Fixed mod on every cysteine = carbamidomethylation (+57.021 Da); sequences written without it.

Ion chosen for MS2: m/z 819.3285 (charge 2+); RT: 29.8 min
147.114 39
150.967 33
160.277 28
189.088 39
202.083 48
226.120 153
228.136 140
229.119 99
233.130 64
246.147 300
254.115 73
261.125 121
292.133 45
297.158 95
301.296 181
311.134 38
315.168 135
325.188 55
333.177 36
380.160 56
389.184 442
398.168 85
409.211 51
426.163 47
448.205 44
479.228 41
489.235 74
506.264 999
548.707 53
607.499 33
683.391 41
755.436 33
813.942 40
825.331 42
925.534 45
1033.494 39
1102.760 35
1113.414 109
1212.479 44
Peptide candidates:
1) D[-18.0106]GVGDVCQDDFDADK - 85%
Mods: dehydration on D1 | Molecular formula: C66H96N18O29S | Calculated monoisotopic mass: 1636.6311 Da | Mass error: +6.9 ppm | Bonds covered: 8 of 14 | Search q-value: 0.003 | Source protein: Cartilage oligomeric matrix protein (COMP, P49747) | Species: Homo sapiens | Observed mass: 1636.642 Da | Order not fixed by the main ion series: D1-V3, C7-Q8, D9-F11, A13-D14
What each peak is:
147.114 39 y1
150.967 33 ?
160.277 28 ?
189.088 39 ?
202.083 48 ?
226.120 153 a3
228.136 140 ?
229.119 99 ?
233.130 64 ?
246.147 300 ?
254.115 73 b3
261.125 121 ?
292.133 45 ?
297.158 95 ?
301.296 181 ?
311.134 38 b4
315.168 135 y3-H2O
325.188 55 ?
333.177 36 y3
380.160 56 ?
389.184 442 ?
398.168 85 a5
409.211 51 ?
426.163 47 b5
448.205 44 y4
479.228 41 ?
489.235 74 ?
506.264 999 ?
548.707 53 y9-NH3^2+
607.499 33 ?
683.391 41 ?
755.436 33 ?
813.942 40 ?
825.331 42 y7
925.534 45 ?
1033.494 39 ?
1102.760 35 ?
1113.414 109 y9
1212.479 44 y10

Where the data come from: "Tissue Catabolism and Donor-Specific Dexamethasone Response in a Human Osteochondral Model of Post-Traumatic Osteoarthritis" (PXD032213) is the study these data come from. The biological source of the sample is Homo sapiens. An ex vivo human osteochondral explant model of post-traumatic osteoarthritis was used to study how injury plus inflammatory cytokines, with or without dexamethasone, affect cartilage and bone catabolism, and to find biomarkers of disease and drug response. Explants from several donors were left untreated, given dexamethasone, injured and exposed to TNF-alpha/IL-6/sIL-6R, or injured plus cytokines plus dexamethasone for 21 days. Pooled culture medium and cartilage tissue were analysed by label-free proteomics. Sample details: material: explant culture medium; clinical group: normal (Collins grade 0-1); treatment: mechanical injury + TNF-alpha/IL-6/sIL-6R; dose: 60% strain impact; 25 ng/mL TNF-alpha + 50 ng/mL IL-6 + 250 ng/mL sIL-6R; time: pooled medium days 3-21; medium: low-glucose phenol red-free DMEM. Protease: trypsin. Precursors were fragmented using HCD; instrument: Q Exactive HF-X.